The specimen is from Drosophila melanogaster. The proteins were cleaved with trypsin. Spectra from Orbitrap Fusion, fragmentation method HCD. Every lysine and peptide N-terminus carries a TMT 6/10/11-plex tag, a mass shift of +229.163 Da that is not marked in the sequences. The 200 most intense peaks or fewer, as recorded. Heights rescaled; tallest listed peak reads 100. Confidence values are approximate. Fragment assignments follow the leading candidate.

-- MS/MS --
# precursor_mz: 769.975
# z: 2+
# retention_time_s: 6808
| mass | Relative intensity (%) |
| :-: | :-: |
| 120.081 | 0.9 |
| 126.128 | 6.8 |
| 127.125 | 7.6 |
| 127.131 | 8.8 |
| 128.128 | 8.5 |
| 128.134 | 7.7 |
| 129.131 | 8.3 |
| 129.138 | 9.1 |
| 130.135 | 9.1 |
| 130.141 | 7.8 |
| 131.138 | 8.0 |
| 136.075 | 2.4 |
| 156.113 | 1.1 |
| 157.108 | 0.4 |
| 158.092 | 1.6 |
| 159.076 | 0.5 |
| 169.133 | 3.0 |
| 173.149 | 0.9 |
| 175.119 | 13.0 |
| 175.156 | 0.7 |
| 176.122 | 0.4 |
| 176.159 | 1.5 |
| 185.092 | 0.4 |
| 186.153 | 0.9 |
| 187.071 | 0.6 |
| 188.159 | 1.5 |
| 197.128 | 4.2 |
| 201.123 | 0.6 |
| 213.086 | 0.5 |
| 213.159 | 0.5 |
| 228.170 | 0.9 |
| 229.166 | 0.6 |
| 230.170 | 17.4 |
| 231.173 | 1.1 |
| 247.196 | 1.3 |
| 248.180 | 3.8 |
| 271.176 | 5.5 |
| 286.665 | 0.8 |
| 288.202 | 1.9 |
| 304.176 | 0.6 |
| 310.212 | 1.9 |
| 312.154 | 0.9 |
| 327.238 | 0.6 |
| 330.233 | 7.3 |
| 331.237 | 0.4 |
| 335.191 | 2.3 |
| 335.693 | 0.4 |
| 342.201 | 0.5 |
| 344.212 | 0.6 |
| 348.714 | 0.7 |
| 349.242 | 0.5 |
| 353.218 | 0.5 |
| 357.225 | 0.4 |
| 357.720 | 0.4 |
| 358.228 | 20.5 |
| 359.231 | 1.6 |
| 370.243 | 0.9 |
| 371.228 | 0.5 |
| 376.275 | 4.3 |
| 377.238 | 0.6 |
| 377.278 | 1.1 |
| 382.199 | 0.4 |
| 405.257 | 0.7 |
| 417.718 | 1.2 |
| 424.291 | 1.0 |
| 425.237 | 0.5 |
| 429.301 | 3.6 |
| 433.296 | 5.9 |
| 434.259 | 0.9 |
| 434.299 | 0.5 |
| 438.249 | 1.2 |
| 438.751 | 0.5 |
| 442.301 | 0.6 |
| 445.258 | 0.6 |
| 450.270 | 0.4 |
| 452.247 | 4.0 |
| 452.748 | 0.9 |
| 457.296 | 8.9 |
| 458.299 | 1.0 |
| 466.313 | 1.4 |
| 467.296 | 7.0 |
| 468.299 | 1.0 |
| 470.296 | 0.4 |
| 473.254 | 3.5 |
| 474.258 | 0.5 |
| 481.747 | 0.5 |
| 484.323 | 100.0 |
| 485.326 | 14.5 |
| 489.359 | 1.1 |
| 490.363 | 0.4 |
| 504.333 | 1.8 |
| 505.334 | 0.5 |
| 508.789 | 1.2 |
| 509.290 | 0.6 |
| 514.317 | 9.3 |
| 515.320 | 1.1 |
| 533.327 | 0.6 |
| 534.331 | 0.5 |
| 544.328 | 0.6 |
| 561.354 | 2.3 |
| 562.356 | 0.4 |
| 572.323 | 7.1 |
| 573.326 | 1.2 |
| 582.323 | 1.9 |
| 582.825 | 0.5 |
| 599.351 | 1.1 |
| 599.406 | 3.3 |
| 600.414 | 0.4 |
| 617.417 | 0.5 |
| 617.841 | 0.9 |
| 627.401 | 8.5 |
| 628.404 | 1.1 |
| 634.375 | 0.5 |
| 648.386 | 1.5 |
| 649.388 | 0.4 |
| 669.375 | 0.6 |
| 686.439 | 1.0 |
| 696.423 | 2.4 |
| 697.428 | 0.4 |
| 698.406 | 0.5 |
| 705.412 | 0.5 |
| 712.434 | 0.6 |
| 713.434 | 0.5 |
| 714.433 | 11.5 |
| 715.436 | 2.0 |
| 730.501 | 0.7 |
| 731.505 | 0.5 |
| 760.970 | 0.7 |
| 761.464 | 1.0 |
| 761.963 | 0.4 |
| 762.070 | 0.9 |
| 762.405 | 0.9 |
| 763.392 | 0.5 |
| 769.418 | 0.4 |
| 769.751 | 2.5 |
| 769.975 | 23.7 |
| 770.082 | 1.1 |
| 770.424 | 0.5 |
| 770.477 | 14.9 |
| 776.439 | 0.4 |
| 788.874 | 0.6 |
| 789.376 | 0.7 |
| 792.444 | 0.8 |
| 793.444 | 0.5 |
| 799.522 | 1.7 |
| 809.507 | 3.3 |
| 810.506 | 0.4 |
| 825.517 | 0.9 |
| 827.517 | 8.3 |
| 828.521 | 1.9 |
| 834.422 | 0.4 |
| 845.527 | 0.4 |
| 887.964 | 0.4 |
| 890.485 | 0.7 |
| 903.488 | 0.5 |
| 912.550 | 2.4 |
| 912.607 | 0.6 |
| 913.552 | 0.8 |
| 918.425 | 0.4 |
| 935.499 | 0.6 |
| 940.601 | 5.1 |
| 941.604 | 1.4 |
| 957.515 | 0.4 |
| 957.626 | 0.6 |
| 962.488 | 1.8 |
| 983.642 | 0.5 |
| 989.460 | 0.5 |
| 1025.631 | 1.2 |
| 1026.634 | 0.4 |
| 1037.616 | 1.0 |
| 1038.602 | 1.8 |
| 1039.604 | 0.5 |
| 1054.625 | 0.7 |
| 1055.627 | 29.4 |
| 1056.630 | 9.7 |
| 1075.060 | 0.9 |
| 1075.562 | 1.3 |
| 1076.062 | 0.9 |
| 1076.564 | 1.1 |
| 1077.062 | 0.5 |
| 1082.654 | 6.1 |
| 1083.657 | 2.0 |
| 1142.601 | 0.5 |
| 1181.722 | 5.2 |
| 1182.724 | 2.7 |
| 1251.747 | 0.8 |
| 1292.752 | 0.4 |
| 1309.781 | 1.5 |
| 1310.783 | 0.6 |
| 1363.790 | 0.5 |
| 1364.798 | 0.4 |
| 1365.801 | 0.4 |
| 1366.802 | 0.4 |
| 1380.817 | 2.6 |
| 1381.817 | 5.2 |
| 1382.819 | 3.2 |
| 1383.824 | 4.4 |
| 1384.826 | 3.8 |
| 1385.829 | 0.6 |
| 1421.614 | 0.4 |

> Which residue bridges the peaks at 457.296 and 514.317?
The spacing of 57.021 matches glycine (G), whose residue mass is 57.021.

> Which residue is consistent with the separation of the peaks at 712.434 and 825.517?
The two peaks differ by 113.083; this matches leucine or isoleucine (L/I), residue mass 113.084.

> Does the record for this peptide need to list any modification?
No.

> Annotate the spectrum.
175.119 y1
288.202 y2
484.323 y4
599.351 y5
712.434 y6
825.517 y7
912.550 y8
1025.631 y9
1082.654 y10
1181.722 y11
358.228 b1
457.296 b2
514.317 b3
627.401 b4
714.433 b5
827.517 b6
940.601 b7
1055.627 b8
1251.747 b10
157.108 y1-18
158.092 y1-17
271.176 y2-17
370.243 y3-17
466.313 y4-18
467.296 y4-17
582.323 y5-17
696.423 b5-18
809.507 b6-18
1037.616 b8-18
1038.602 b8-17
330.233 a1
429.301 a2
599.406 a4
686.439 a5
799.522 a6
912.607 a7
760.970 parent-18^2
761.464 parent-17^2
769.975 parent^2
169.133 internal-PV-28
185.092 internal-DP-28
197.128 internal-PV
201.123 internal-LS
213.086 internal-DP
213.159 internal-VL
310.212 internal-PVL
312.154 internal-DPV
342.201 internal-LID
371.228 internal-GLSL
425.237 internal-IDPV
230.170 cleaved tag
126.128 reporter
127.125 reporter
127.131 reporter
128.128 reporter
128.134 reporter
129.131 reporter
129.138 reporter
130.135 reporter
130.141 reporter
131.138 reporter
176.122 y1 isotope
231.173 cleaved tag isotope
331.237 a1 isotope
359.231 b1 isotope
458.299 b2 isotope
468.299 y4-17 isotope
485.326 y4 isotope
515.320 b3 isotope
600.414 a4 isotope
628.404 b4 isotope
697.428 b5-18 isotope
713.434 y6 isotope
715.436 b5 isotope
761.963 parent-17^2 isotope
770.477 parent^2 isotope
810.506 b6-18 isotope
828.521 b6 isotope
913.552 y8 isotope
941.604 b7 isotope
1026.634 y9 isotope
1039.604 b8-17 isotope
1056.630 b8 isotope
1083.657 y10 isotope
1182.724 y11 isotope

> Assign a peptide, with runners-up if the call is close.
QVGLSLIDPVLR, probability 99%

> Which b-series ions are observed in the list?
b1, b2, b3, b4, b5, b6, b7, b8 and b10.

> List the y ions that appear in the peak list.
y1, y2, y4, y5, y6, y7, y8, y9, y10 and y11.

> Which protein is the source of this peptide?
Moesin/ezrin/radixin homolog 1 (Cdep, A8JQT5), residues 134 to 145.